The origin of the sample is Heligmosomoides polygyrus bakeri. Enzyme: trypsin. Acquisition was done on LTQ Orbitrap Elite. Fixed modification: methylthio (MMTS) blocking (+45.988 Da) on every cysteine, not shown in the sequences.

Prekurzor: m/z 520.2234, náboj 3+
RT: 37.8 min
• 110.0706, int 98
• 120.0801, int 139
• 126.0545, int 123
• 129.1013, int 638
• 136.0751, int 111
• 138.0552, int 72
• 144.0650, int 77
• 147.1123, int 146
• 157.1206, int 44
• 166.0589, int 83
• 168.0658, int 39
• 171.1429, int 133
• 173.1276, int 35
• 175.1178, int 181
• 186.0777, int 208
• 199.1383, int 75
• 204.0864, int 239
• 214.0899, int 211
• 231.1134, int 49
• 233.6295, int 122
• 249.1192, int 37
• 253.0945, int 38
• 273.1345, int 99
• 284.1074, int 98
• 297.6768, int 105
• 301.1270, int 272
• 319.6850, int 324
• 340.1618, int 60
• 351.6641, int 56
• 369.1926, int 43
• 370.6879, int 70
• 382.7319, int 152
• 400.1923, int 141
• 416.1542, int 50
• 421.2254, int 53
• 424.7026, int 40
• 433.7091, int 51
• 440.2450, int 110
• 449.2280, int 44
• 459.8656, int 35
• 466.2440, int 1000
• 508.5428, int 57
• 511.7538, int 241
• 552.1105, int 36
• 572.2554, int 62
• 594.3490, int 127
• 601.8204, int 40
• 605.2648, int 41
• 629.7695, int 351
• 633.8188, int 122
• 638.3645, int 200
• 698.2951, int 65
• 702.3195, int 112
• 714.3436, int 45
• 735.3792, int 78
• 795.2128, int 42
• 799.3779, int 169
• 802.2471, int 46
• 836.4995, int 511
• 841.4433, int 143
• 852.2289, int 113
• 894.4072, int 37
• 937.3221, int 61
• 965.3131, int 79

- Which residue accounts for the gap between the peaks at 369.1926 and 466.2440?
  Here the gap is 97.0514, a match for proline (P) with its residue mass of 97.0528.

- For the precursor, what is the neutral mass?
  By the relation M = (m/z − 1.00728) × 3, M is 1557.648 Da.

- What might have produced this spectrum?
  YHDCDDGIKPGHR (prob. 0.99)

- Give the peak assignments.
  110.0706 H immonium, 136.0751 Y immonium, 175.1178 y1, 233.6295 y4²⁺, 273.1345 a2, 297.6768 y5²⁺, 301.1270 b2, 369.1926 y3, 382.7319 y7²⁺, 416.1542 b3, 440.2450 y8²⁺, 449.2280 y4-NH3, 466.2440 y4, 572.2554 y10²⁺, 594.3490 y5, 629.7695 y11²⁺, 698.2951 y12²⁺, 795.2128 b6, 852.2289 b7, 937.3221 a8, 965.3131 b8

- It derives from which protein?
  Transthyretin-like family protein (HPBE_LOCUS14155, A0A3P8DR89), residues 85 to 97.

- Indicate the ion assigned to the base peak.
  At m/z 466.2440 the ion is y4, which denotes the last 4 residues (PGHR), charge 1+.

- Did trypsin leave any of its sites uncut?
  It has none.

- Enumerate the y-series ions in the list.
  y1, y3, y4, y5, y7, y8, y10, y11 and y12.